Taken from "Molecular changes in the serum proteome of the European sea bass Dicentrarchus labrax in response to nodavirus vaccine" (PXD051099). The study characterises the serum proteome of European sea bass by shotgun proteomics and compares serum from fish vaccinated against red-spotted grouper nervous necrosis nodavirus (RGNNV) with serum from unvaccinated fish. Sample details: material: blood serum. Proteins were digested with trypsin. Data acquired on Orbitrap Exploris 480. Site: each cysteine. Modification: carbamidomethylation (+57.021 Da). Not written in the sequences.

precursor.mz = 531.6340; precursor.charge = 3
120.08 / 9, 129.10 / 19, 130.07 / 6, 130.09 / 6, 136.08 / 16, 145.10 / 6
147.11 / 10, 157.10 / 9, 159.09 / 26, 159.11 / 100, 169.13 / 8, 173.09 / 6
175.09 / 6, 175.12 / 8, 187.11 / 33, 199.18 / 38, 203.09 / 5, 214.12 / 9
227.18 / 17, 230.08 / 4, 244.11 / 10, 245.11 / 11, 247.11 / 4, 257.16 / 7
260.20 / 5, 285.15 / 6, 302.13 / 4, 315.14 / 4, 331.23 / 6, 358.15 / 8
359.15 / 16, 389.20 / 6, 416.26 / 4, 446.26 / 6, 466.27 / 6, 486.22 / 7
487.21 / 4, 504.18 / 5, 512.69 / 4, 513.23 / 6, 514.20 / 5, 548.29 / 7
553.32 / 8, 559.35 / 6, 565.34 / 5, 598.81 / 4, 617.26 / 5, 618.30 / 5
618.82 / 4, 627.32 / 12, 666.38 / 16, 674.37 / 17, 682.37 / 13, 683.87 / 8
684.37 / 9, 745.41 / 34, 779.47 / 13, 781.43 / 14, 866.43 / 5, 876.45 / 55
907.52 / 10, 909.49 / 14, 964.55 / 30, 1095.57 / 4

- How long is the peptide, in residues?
  A total of 13 residues.

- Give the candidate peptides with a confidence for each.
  {"LLIGTWQVEHLQR": "99%"}

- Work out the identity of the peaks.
  159.09 = Imm-W, 175.12 = y1, 199.18 = a2, 227.18 = b2, 416.26 = y3, 548.29 = y8²⁺, 553.32 = y4, 598.81 = y9²⁺, 618.82 = y10-NH3²⁺, 627.32 = y10²⁺, 682.37 = y5, 683.87 = y11²⁺, 684.37 = y11²⁺ iso1, 781.43 = y6, 909.49 = y7, 1095.57 = y8
Apparently also in the isolation window: VGGALTVTAFK [z=2] - 147.11 = y1, 157.10 = b2, 214.12 = b3, 285.15 = b4, 466.27 = y4, 565.34 = y5, 666.38 = y6, 779.47 = y7, 907.52 = y9, 964.55 = y10